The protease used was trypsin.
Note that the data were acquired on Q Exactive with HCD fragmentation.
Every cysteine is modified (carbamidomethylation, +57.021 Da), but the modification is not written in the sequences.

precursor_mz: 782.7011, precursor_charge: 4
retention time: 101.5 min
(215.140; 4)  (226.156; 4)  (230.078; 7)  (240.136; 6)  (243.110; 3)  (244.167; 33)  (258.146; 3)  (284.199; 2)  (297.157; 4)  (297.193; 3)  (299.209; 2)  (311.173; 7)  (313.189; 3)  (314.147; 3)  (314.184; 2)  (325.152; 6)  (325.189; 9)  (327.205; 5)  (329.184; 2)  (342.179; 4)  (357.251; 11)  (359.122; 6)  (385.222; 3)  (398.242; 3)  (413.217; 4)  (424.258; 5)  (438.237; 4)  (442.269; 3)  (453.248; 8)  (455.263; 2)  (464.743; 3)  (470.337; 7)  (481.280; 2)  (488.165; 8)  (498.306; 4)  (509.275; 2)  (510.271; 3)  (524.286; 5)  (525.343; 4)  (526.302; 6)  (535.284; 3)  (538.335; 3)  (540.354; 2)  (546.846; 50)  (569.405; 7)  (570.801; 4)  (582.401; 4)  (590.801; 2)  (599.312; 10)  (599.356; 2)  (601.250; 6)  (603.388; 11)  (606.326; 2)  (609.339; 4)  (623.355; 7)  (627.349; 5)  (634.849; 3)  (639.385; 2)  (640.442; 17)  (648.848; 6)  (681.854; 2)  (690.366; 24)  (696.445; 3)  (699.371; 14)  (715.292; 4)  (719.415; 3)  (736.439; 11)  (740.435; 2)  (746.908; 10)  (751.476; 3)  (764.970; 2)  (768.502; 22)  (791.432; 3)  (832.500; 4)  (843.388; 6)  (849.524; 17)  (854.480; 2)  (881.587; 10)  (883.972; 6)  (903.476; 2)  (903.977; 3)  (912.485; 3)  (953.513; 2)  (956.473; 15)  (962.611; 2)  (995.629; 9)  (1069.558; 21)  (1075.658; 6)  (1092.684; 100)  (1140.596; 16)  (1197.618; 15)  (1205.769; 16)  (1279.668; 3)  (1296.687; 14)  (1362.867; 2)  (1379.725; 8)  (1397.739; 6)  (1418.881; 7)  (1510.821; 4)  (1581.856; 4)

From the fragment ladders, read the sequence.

Precursor at m/z 782.7011 and 4+, hence neutral mass 3126.775 Da.

y-ion ladder, read starting at the C-terminus, from H2O plus a proton (19.018):
y2 244.167: +225.149 = possibly K + P
y3 357.251: +113.084 = L/I
y4 470.337: +113.086 = L/I
y5 569.405: +99.068 = V
y6 640.442: +71.037 = A
y7 768.502: +128.060 = Q
y8 881.587: +113.085 = L/I
y9 995.629: +114.042 = N
y10 1092.684: +97.055 = P
y11 1205.769: +113.085 = L/I
y ion 1418.881: +213.112 = possibly G + R, or N + V
The last y ion falls 1708.90 short of MH+, which corresponds to residues left unassigned

b ions read from the N-terminal end; the starting point is a proton (1.007):
b2 230.078: +229.071 = possibly D + N
b3 359.122: +129.044 = E
b4 488.165: +129.043 = E
b5 601.250: +113.085 = L/I
b6 715.292: +114.042 = N
b7 843.388: +128.096 = K
b8 956.473: +113.085 = L/I
b9 1069.558: +113.085 = L/I
b ion 1296.687: +227.129 = possibly A + R, or L/I + N, or Q + V
b ion 1397.739: +101.052 = T
b ion 1510.821: +113.082 = L/I
b ion 1581.856: +71.035 = A

b 1581.856 plus y 1418.881 differs from the neutral mass plus two protons by 128.05 = Q

That gives [229.071]EELNKLL[227.129]TLAQ[213.112]LPNLQAVLL[225.149]; these steps do not settle the rest. Leu and Ile weigh the same, so both are written L.

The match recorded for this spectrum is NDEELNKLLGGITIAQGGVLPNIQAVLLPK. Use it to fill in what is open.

Gap 229.071 -> ND (229.070)
Gap 227.129 -> GGI (227.127)
Gap 213.112 -> GGV (213.111)
Gap 225.149 -> PK (225.148)
Peptide mass: 3126.765 Da (calculated).

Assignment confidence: very strong, 99%
Peak labels: [(215.14, "int. IT"), (226.16, "y2-18"), (230.08, "b2"), (243.11, "int. QGG"), (244.17, "y2"), (284.20, "int. LLG"), (313.19, "int. IAQ"), (314.15, "int. AQGG"), (325.19, "int. LPN"), (327.21, "int. GGVL"), (329.18, "int. GGIT"), (342.18, "int. QGGV"), (357.25, "y3"), (359.12, "b3"), (424.26, "int. VLPN"), (453.25, "int. PNIQ"), (470.34, "y4"), (488.17, "b4"), (524.29, "int. PNIQA"), (535.28, "b9^2"), (538.34, "y10-17^2"), (546.85, "y10^2"), (569.41, "y5"), (601.25, "b5"), (603.39, "y11^2"), (623.36, "int. PNIQAV"), (640.44, "y6"), (648.85, "b12^2"), (690.37, "b13-18^2"), (699.37, "b13^2"), (715.29, "b6"), (746.91, "b14-18^2"), (751.48, "y7-17"), (768.50, "y7"), (791.43, "b15^2"), (843.39, "b7"), (881.59, "y8"), (883.97, "b17^2"), (903.48, "b18-18^2"), (903.98, "b18-17^2"), (912.49, "b18^2"), (953.51, "b19-17^2"), (956.47, "b8"), (995.63, "y9"), (1069.56, "b9"), (1075.66, "y10-17"), (1092.68, "y10"), (1205.77, "y11"), (1279.67, "b12-17"), (1296.69, "b12"), (1379.73, "b13-18"), (1397.74, "b13"), (1418.88, "y14"), (1510.82, "b14"), (1581.86, "b15")]